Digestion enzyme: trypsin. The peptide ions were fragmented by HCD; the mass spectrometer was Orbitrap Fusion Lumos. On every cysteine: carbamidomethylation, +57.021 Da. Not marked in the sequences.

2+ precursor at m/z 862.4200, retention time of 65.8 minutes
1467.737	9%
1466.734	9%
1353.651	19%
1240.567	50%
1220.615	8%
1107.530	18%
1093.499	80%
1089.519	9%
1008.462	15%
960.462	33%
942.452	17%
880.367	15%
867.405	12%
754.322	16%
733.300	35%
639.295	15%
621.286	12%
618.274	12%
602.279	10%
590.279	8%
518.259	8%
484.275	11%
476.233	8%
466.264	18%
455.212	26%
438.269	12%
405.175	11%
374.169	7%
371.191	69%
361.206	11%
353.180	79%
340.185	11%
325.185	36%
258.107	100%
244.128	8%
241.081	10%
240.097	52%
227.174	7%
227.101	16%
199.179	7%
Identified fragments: 199.179 int. II-CO | 227.101 int. PE | 227.174 int. II | 240.097 b2-H2O | 241.081 b2-NH3 | 244.128 int. DK | 258.107 b2 | 340.185 int. PEI | 353.180 b3-H2O | 361.206 y3 | 371.191 b3 | 374.169 int. FPE | 455.212 int. PEID | 466.264 b4-H2O | 476.233 y4 | 484.275 b4 | 618.274 int. PEIDY | 621.286 y5-H2O | 639.295 y5 | 733.300 int. PEIDYD | 754.322 y6 | 867.405 y7 | 1093.499 y9 | 1240.567 y10 | 1353.651 y11 | 1466.734 y12 | 1467.737 y12 iso1
Likeliest peptide: EQIIFPEIDYDKVD
Estimated confidence: confident
Other contenders: none found
Modifications: none
Chemical formula: C79H118N16O27
Monoisotopic mass: 1722.8352 Da
Error: -5.7 ppm
Explained intensity: 78%
Cleavages seen: 9 of 13
Observed mass: 1722.825 Da
Peptide ends: one end was not made by the enzyme